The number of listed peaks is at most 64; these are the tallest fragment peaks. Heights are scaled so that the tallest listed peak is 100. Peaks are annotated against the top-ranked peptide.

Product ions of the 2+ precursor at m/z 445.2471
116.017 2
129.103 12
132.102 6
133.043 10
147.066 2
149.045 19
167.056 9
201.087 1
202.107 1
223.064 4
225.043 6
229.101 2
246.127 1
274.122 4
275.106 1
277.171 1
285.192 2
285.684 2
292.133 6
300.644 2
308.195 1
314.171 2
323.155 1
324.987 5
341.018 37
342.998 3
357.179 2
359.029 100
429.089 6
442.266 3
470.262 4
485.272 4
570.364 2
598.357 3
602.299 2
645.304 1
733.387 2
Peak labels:
y1	132.102
y2	292.133
y6	733.387
b2	285.192
b4	485.272
b5	598.357
y2-H2O	274.122
a1	129.103
a5	570.364
imm(C(cam))	133.043
Interpretation: [Carbamidomethyl]-VKAELC[Carbamidomethyl]L (long shot)
Neutral mass: 888.480 Da

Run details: Material from Homo sapiens was analysed. For digestion, trypsin was used. The instrument was Q Exactive, and the fragmentation method was HCD.